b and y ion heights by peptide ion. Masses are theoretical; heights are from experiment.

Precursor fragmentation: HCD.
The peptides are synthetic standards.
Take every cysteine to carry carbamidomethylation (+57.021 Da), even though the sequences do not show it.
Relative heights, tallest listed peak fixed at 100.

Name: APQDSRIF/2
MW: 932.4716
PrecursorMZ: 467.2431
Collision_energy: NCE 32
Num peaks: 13
166.086 7 y1
169.097 9 b2
279.170 2 y2
297.156 1 b3
328.162 1 b6++
383.198 2 y6++
431.725 100 y7++
435.271 2 y3
522.303 42 y4
637.330 59 y5
655.316 2 b6
765.389 89 y6
862.442 11 y7

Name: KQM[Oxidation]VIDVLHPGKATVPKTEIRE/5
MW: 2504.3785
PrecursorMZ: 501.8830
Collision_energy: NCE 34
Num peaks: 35
148.060 35 y1
202.602 13 b3++
252.136 1 b4++
257.161 9 b2
304.162 13 y2
388.219 6 y6++
404.196 45 b3
417.246 24 y3
436.745 82 y7++
475.940 19 y13+++
503.265 100 b4
512.285 4 b14+++
521.626 31 y14+++
536.803 4 y9++
545.308 3 b15+++
546.288 10 y4
559.321 10 y15+++
572.322 5 y10++
592.344 13 y16+++
616.349 5 b5
630.686 78 y17+++
636.370 4 y11++
647.336 35 y5
664.880 11 y12++
668.381 11 y18+++
713.407 89 y13++
731.376 12 b6
775.431 13 y6
781.936 8 y14++
830.444 4 b7
838.478 3 y15++
872.484 50 y7
943.528 4 b8
1072.600 3 y9
1143.637 2 y10

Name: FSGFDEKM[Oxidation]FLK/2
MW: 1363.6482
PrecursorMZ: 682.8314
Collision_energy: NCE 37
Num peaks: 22
147.113 100 y1
235.108 62 b2
260.197 39 y2
292.129 32 b3
406.223 3 y6++
407.265 33 y3
439.198 3 b4
463.736 15 y7++
537.270 20 y8++
553.237 2 b9++
554.225 4 b5
554.301 36 y4
565.781 19 y9++
609.297 31 y10++
682.396 26 y5
811.438 18 y6
926.465 37 y7
958.398 16 b8
1073.534 7 y8
1105.466 3 b9
1130.555 16 y9
1217.587 11 y10

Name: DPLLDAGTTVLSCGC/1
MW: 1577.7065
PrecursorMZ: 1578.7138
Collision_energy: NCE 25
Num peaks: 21
326.171 8 b3
396.101 11 y3
439.255 25 b4
483.133 22 y4
554.282 20 b5
596.217 28 y5
625.319 33 b6
682.341 27 b7
695.285 23 y6
783.388 41 b8
796.333 28 y7
884.436 38 b9
954.402 44 y9
983.504 70 b10
1025.439 23 y10
1096.589 100 b11
1140.466 16 y11
1183.620 42 b12
1253.550 12 y12
1343.651 14 b13
1366.634 9 y13

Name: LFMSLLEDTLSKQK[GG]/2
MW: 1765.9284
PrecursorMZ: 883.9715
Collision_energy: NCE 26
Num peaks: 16
261.160 100 b2
389.214 39 y2
392.200 17 b3
479.232 21 b4
517.309 37 y3
592.316 24 b5
604.341 48 y4
705.400 21 b6
717.425 28 y5
753.895 44 y12++
818.473 35 y6
933.500 43 y7
1062.543 97 y8
1175.627 76 y9
1375.743 33 y11
1506.787 44 y12

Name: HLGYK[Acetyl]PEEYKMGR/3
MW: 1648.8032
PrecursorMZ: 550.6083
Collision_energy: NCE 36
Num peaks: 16
175.119 18 y1
232.140 3 y2
251.150 42 b2
308.172 4 b3
321.174 8 b5++
363.181 17 y3
471.235 5 b4
491.276 16 y4
505.242 18 y8++
590.295 4 y9++
641.341 29 b5
654.339 31 y5
783.382 23 y6
912.424 12 y7
1009.477 100 y8
1179.583 5 y9

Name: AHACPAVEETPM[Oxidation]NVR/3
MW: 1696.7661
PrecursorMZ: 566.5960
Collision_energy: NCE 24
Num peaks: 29
175.119 4 y1
209.103 6 b2
269.116 9 b5++
274.187 2 y2
280.140 2 b3
304.634 33 b6++
316.663 50 y5++
354.168 20 b7++
367.187 21 y6++
388.230 3 y3
418.690 17 b8++
431.708 2 y7++
440.171 18 b4
483.211 15 b9++
496.229 3 y8++
533.735 14 b10++
535.266 4 y4
545.763 1 y9++
608.261 47 b6
629.808 1 y11++
632.318 100 y5
707.329 49 b7
733.366 28 y6
836.372 26 b8
862.409 26 y7
965.415 24 b9
991.451 23 y8
1066.462 8 b10
1090.520 4 y9

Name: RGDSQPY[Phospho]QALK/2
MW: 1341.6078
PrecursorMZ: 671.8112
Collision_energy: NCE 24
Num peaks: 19
147.113 66 y1
214.130 14 b2
260.197 33 y2
329.157 71 b3
331.234 22 y3
416.189 12 b4
459.293 4 y4
506.698 33 b8++
542.216 86 b9++
544.247 83 b5
598.758 4 b10++
799.375 67 y6
884.330 10 b7
1012.388 20 b8
1014.466 60 y8
1083.426 72 b9
1129.493 15 y9
1186.514 4 y10
1196.510 100 b10

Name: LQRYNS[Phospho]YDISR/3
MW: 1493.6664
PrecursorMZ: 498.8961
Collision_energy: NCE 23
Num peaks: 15
175.119 8 y1
242.150 14 b2
262.151 15 y2
327.166 5 y5++
338.182 13 b5++
375.235 26 y3
398.251 3 b3
490.262 100 y4
560.727 17 b8++
561.314 8 b4
627.269 46 y9++
653.325 14 y5
675.357 8 b5
691.298 24 y10++
1120.446 4 b8

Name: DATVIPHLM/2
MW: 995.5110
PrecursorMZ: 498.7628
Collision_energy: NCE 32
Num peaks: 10
150.058 4 y1
187.071 28 b2
263.142 6 y2
288.119 22 b3
387.187 3 b4
400.201 42 y3
497.254 100 y4
610.338 46 y5
709.407 11 y6
810.454 6 y7

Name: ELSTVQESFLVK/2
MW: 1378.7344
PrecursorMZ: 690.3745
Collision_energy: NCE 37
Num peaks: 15
147.113 83 y1
243.134 89 b2
246.181 86 y2
330.166 14 b3
359.265 63 y3
506.334 54 y4
593.366 83 y5
658.341 5 b6
722.408 80 y6
787.383 6 b7
850.467 100 y7
874.415 7 b8
949.535 48 y8
1050.583 21 y9
1137.615 44 y10